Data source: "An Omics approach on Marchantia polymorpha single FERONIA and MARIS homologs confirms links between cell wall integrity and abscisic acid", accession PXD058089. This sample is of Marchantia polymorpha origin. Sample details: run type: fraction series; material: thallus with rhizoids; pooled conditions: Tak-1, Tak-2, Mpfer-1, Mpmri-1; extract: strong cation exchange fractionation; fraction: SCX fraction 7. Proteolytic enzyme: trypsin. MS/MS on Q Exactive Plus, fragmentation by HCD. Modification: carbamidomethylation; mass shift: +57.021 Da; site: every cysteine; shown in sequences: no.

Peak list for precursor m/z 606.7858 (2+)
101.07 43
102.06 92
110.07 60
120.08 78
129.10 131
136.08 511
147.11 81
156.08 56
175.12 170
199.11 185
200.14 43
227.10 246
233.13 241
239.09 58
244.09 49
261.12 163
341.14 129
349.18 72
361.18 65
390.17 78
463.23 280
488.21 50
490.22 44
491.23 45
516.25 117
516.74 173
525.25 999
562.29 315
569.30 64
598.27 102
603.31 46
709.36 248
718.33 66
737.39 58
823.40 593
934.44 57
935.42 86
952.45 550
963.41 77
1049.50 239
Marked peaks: 175.12 is y1 +R | 349.18 is y3 +SS | 463.23 is y4 +N | 562.29 is y5 +V | 709.36 is y6 +F | 823.40 is y7 +N | 952.45 is y8 +E | 1049.50 is y9 +P | 525.25 is y9^2 | 261.12 is b2 +YP | 390.17 is b3 +E | 934.44 is y8-H2O | 935.42 is y8-NH3 | 516.25 is y9-H2O^2 | 516.74 is y9-NH3^2 | 233.13 is a2 | 598.27 is precursor-NH3^2 | 199.11 is internal PE-CO | 227.10 is internal PE | 244.09 is internal EN | 341.14 is internal PEN | 488.21 is internal PENF | 102.06 is imm(E) | 120.08 is imm(F) | 136.08 is imm(Y)
Match: YPENFVNSSR
How sure: 0.99
Alternative assignments: none close
Mods: none
Chemical formula: C53H77N15O18
Calculated mass: 1211.5571 Da
Share of listed intensity explained: 86%
Bond coverage: 8 of 9
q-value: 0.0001
Another precursor seems to contribute: SDRPLPAESM(ox)DLEGER, charge 3, m/z 606.62; its peaks: 361.18 is y3 | 490.22 is y4 | 569.30 is b5 | 603.31 is y5 | 737.39 is b7